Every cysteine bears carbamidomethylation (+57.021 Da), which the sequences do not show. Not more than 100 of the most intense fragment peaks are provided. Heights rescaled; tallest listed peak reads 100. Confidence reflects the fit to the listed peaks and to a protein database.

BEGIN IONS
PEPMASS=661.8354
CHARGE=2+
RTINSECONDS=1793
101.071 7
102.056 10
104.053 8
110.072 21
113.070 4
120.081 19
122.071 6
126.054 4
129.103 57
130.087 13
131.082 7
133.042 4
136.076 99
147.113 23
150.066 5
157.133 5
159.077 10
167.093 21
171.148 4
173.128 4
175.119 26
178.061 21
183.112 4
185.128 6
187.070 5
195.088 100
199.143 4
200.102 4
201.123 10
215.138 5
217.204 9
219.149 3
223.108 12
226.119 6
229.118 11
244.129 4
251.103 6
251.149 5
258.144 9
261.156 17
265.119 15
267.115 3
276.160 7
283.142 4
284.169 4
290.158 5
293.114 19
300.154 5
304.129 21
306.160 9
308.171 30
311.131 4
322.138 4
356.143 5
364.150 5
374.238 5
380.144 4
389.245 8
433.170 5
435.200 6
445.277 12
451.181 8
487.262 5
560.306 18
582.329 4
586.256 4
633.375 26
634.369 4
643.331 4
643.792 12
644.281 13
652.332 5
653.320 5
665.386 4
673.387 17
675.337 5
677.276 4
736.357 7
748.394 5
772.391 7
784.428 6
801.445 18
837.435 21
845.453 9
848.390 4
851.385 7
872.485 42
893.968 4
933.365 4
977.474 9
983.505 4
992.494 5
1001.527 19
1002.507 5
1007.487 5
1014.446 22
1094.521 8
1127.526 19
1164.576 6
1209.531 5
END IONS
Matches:
1) ASYEAQIDALNK (0.99)
Molecular formula: C57H91N15O21; Matched intensity: 37%; Backbone bonds with an ion: 10 of 11; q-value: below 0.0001; Protein's organism: Giardia duodenalis; Residues whose order the peaks leave open: A1-S2
What each peak is: immonium Q at 101.071, immonium E at 102.056, y(1)-H2O at 129.103, y(1)-NH3 at 130.087, a(2) at 131.082, immonium Y at 136.076, y(1) at 147.113, b(2) at 159.077, y(2)-NH3 at 244.129, y(2) at 261.156, internal IDA at 300.154, b(3)-H2O at 304.129, b(3) at 322.138, internal YEA at 364.150, y(3) at 374.238, internal SYE at 380.144, b(4)-H2O at 433.170, y(4) at 445.277, b(4) at 451.181, y(5) at 560.306, prec-NH3 2+ at 653.320, y(6) at 673.387, y(7) at 801.445, y(8) at 872.485, y(9) at 1001.527
Probable co-eluting peptide: GHLYDMSELEK, charge 2, m/z 661.31; its peaks: b(2) at 195.088, b(3) at 308.171, y(6) at 736.357, y(7) at 851.385, y(8) at 1014.446, y(9) at 1127.526

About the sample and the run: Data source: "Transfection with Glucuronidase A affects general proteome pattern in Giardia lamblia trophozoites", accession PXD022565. Species of origin: Giardia duodenalis assemblage B. The sample: strain: WBC6; material: trophozoites; genotype: wild type (untransfected); medium: modified TYI-S-33. Digested with trypsin. MS/MS on Q Exactive HF, fragmentation by HCD.